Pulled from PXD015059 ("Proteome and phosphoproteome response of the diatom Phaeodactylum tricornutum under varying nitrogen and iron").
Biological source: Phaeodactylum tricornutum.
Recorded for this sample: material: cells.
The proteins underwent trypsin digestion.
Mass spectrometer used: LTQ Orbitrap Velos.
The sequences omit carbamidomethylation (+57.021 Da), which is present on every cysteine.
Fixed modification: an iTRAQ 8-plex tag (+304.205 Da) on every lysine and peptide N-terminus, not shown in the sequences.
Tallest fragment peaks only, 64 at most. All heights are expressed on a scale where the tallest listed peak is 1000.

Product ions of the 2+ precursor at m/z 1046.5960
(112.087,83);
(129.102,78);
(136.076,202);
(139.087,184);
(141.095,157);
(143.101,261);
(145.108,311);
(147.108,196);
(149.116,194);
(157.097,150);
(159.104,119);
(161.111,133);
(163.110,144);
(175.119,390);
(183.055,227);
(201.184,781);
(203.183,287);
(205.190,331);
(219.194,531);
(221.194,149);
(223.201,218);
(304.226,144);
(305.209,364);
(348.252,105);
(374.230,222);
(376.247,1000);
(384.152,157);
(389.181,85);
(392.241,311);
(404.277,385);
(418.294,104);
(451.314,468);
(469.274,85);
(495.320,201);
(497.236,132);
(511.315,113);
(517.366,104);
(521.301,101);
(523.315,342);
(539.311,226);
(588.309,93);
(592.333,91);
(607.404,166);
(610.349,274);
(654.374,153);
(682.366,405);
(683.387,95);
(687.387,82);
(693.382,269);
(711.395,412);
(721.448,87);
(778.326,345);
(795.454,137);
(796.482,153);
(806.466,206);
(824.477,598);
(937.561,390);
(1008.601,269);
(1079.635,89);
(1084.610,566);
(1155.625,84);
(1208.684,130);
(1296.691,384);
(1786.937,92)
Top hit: AFSTLIAAEYNGVK (99%)
Modifications: only the fixed ones | Elemental formula: C82[13C]14H154N22[15N]2O27 | Explained intensity: 38% | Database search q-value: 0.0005 | Protein match: GST N-terminal domain-containing protein (PTTT1_LOCUS47214, A0A8J9SF79) | Location: 15-28 | Observed mass: 2091.177 Da | Residues whose order the peaks leave open: G12-V13
Annotated peaks: 376.25 -> b(1), 824.48 -> b(5), 451.31 -> y(1), 711.40 -> b(4), 937.56 -> b(6), 305.21 -> whole tag, 523.32 -> b(2), 610.35 -> b(3), 1008.60 -> b(7), 693.38 -> b(4)-H2O, 806.47 -> b(5)-H2O, 136.08 -> Imm-Y, 495.32 -> a(2), 607.40 -> y(3), 796.48 -> a(5), 1208.68 -> b(9), 348.25 -> a(1), 592.33 -> b(3)-H2O, 1079.64 -> b(8), 721.45 -> y(4), 1155.63 -> y(8)